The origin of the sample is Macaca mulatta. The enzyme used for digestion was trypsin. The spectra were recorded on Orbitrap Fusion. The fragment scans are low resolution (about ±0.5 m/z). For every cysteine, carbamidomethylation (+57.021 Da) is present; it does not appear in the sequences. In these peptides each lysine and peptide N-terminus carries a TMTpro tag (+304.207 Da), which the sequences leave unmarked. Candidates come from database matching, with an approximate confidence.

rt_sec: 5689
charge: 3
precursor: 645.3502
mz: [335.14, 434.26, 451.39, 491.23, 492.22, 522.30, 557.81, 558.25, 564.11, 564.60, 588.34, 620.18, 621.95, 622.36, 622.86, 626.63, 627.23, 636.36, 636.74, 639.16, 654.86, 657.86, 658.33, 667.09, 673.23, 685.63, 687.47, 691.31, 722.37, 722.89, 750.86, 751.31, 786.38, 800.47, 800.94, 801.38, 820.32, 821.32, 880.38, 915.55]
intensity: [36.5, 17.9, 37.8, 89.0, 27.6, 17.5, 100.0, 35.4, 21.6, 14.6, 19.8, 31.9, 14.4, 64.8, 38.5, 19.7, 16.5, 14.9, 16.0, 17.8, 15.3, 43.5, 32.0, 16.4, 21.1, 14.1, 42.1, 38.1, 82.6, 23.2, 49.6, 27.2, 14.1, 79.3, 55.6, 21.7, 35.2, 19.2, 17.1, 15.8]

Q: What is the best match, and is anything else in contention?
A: {"LGLVLDQAEAEGVCR": "99%"}

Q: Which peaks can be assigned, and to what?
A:
| m/z | ion |
|---|---|
| 557.81 | b_8^2 |
| 491.23 | y_4 |
| 722.37 | b_11^2 |
| 622.36 | b_9^2 |
| 800.94 | b_13^2 |
| 750.86 | b_12^2 |
| 657.86 | b_10^2 |
| 687.47 | b_4 |
| 691.31 | y_6 |
| 335.14 | y_2 |
| 820.32 | y_7 |
| 620.18 | y_5 |
| 492.22 | y_4+i |
| 588.34 | b_3 |
| 821.32 | y_7+i |
| 434.26 | y_3 |
| 522.30 | b_7^2 |
| 880.38 | b_14^2 |
| 915.55 | b_6 |

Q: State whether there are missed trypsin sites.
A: No missed sites.